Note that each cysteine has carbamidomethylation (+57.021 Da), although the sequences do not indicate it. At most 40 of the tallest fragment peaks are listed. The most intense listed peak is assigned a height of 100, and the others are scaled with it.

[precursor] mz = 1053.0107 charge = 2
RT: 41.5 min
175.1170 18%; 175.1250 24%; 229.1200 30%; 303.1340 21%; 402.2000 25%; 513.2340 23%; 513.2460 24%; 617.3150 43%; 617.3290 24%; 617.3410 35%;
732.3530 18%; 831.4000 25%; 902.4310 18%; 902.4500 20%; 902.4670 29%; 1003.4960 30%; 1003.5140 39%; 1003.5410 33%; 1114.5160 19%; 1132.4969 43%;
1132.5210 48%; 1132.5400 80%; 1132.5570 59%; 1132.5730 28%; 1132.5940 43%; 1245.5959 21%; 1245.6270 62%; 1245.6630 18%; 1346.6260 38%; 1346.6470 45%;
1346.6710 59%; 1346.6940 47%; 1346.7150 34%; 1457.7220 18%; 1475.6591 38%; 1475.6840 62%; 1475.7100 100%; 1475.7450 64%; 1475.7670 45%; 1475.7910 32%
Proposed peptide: TSGGVEVETIETAVDEELAR (prob. 0.99)
Mods: none | Calculated monoisotopic mass: 2104.0172 Da | Mass error: -4.9 ppm | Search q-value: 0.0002 | From protein: FIG015547: peptidase, M16 family (SGL43_05143, A0ABN8V5V5) | Location: 329-348 | Taxon: Streptomyces globisporus | Measured neutral mass: 2104.007 Da
Peak labels:
y_13: 1475.7100
y_10: 1132.5400
y_11: 1245.6270
y_12: 1346.6710
y_9: 1003.5140
b_5: 402.2000
y_5: 617.3290
b_6-H2O: 513.2340
b_4: 303.1340
y_8: 902.4500
y_10-H2O: 1114.5160
y_1: 175.1170
y_13-H2O: 1457.7220
y_6: 732.3530

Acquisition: The origin of the sample is Streptomyces globisporus. Conditions of this sample: material: mycelium; setting: rhizosphere isolate of wild medicinal plants; medium: ISP-4 broth; time: 3 days growth; extract: intracellular proteins, tryptic digest. The protein sample was treated with trypsin for digestion. Instrument: TripleTOF 5600.